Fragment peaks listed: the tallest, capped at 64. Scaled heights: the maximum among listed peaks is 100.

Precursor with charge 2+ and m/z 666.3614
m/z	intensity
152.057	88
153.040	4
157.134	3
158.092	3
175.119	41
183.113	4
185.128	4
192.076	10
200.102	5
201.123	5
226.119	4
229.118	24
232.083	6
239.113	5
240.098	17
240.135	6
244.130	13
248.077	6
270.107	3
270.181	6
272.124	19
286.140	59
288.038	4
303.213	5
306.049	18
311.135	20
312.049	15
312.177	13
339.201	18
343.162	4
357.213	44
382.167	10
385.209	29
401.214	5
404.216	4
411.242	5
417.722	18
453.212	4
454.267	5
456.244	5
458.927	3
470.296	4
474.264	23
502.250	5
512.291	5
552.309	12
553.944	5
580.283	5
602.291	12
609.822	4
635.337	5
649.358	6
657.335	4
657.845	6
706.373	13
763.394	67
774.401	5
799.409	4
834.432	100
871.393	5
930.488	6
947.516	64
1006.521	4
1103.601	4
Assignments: 157.13 [IA-CO internal] | 158.09 [y1-NH3] | 175.12 [y1] | 185.13 [IA internal] | 201.12 [a2] | 229.12 [b2] | 239.11 [HT internal] | 270.18 [GVI internal] | 272.12 [DGV internal] | 286.14 [b3] | 312.18 [y2] | 357.21 [a4] | 385.21 [b4] | 411.24 [y3] | 417.72 [y8^2] | 474.26 [y9^2] | 512.29 [y4] | 552.31 [y11^2] | 609.82 [y12^2] | 649.36 [y5] | 657.85 [p-NH3^2] | 706.37 [y6] | 763.39 [y7] | 834.43 [y8] | 930.49 [y9-NH3] | 947.52 [y9] | 1103.60 [y11]
Suggested sequence: LDGVIAGGHTVHR, probability 99%
Modifications: none
Formula: C57H94N20O17
Error: -1.8 ppm
Share of listed intensity explained: 63%
Bonds covered: 12 of 12
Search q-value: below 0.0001
Order taken from the database: none

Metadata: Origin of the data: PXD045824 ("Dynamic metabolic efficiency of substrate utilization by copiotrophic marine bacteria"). Species in the dataset: Alteromonas macleodii and Ruegeria pomeroyi DSS-3. Experimental condition: strain: DSS-3; material: cells; medium: glucose + acetate. The protein sample was treated with trypsin for digestion. Instrument | Orbitrap Fusion.